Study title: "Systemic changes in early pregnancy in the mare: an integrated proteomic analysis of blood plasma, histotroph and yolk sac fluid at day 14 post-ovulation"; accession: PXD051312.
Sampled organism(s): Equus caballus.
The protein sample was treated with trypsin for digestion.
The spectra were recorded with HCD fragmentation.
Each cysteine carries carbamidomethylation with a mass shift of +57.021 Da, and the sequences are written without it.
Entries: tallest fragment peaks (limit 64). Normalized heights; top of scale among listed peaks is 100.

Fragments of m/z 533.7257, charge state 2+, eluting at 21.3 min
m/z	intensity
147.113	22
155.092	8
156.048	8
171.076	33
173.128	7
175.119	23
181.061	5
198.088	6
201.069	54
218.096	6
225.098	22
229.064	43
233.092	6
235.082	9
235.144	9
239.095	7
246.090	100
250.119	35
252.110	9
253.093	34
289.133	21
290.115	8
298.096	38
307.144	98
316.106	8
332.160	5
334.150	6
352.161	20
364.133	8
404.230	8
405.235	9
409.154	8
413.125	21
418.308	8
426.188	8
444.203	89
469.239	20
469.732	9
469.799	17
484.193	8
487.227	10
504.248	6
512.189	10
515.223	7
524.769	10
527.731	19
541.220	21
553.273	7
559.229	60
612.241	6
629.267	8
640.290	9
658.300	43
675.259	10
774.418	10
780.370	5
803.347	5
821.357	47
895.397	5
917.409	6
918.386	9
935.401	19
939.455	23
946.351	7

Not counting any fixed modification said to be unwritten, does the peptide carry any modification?
No.

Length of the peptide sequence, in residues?
It has 8 residues.

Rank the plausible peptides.
MNYVDHCK (confidence 0.99)

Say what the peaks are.
147.113 = y1 | 218.096 = a2 | 225.098 = int. DH-CO | 229.064 = b2-NH3 | 246.090 = b2 | 253.093 = int. DH | 289.133 = y2-H2O | 290.115 = y2-NH3 | 298.096 = int. HC | 307.144 = y2 | 352.161 = int. VDH | 409.154 = b3 | 413.125 = int. DHC | 444.203 = y3 | 512.189 = int. VDHC | 515.223 = int. YVDH | 541.220 = y4-H2O | 559.229 = y4 | 640.290 = y5-H2O | 658.300 = y5 | 803.347 = y6-H2O | 821.357 = y6 | 935.401 = y7

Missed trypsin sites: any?
Zero.

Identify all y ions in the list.
y1, y2, y3, y4, y5, y6 and y7.

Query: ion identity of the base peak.
m/z 246.090 represents b2, namely the first 2 residues (MN), charge 1+.